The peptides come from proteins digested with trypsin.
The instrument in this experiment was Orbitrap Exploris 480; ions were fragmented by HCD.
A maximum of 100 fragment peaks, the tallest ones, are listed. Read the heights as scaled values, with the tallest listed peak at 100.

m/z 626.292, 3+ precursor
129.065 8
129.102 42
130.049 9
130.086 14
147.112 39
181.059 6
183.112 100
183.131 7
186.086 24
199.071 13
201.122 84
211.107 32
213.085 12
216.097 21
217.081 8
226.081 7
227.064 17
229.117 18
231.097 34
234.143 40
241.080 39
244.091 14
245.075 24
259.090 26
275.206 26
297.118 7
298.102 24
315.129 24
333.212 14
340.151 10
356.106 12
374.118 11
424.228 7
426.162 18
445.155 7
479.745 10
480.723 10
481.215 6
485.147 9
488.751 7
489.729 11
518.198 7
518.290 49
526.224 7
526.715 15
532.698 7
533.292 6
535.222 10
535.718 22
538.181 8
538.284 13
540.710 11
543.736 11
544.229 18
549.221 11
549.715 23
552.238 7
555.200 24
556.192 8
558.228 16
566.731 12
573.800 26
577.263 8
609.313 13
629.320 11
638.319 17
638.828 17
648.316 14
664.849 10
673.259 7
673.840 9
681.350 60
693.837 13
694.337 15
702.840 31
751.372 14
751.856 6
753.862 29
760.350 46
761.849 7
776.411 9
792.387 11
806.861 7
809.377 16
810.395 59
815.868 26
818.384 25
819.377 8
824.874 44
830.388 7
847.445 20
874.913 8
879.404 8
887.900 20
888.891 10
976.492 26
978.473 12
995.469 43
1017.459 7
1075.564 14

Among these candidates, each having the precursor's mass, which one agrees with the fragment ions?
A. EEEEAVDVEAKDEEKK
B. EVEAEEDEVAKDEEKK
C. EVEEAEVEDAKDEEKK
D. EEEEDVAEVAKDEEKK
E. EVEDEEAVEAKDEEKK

Choose E, EVEDEEAVEAKDEEKK. b and y ions with a match: 12 for A, 12 for B, 10 for C, 11 for D and 17 for E.

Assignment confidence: 0.99
Ions assigned:
| m/z | ion |
|---|---|
| 129.102 | y1-18 |
| 130.086 | y1-17 |
| 147.112 | y1 |
| 201.122 | a2 |
| 211.107 | b2-18 |
| 229.117 | b2 |
| 275.206 | y2 |
| 340.151 | b3-18 |
| 356.106 | int EDE-18 |
| 374.118 | int EDE |
| 424.228 | y7^2 |
| 445.155 | int DEEA |
| 479.745 | y8-18^2 |
| 488.751 | y8^2 |
| 533.292 | y4 |
| 538.284 | y9^2 |
| 573.800 | y10^2 |
| 629.320 | y11-18^2 |
| 638.319 | y11^2 |
| 648.316 | y5 |
| 693.837 | y12-18^2 |
| 694.337 | y12-17^2 |
| 702.840 | y12^2 |
| 760.350 | y13^2 |
| 776.411 | y6 |
| 815.868 | y14-18^2 |
| 824.874 | y14^2 |
| 847.445 | y7 |
| 976.492 | y8 |
| 1075.564 | y9 |